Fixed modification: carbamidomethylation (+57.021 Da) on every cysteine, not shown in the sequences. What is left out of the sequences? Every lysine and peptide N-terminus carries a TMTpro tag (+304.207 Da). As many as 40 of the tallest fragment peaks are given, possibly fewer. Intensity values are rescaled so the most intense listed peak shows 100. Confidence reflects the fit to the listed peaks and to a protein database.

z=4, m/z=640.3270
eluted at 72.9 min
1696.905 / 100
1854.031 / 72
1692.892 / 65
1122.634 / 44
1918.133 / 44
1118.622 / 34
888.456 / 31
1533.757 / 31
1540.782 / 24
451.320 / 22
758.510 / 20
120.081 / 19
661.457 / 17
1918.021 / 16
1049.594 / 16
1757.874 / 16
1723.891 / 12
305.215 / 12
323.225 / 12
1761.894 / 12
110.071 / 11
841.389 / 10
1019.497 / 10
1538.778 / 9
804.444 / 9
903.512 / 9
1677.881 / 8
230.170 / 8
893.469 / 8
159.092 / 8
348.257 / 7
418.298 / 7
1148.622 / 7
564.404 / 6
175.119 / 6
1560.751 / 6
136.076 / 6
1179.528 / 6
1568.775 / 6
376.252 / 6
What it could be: {"HTVMDMCSQVFCPPLK": "90%"}
Chemical formula: C99[13C]14H182N24[15N]4O30S4
Intensity explained: 20%
Cleavages seen: 7 of 15
Organism: Rattus norvegicus
Observed mass: 2557.279 Da
Order taken from the database: H1-D5, S8-C12
Fragment assignments:
451.320 → y1
564.404 → y2
661.457 → y3
758.510 → y4
888.456 → b5
1019.497 → b6
1179.528 → b7
110.071 → imm. H
120.081 → imm. F
305.215 → cleaved tag

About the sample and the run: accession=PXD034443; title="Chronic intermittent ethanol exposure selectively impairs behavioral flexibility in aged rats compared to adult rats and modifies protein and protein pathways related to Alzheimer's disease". The sample is from Rattus norvegicus. Conditions of this sample: material: hippocampus; time: aged (70 weeks old at start); tmt mix: ethanol gavage and water gavage rats; fraction: 11. Enzymatic digestion was performed using trypsin. Spectrometer: Q Exactive HF.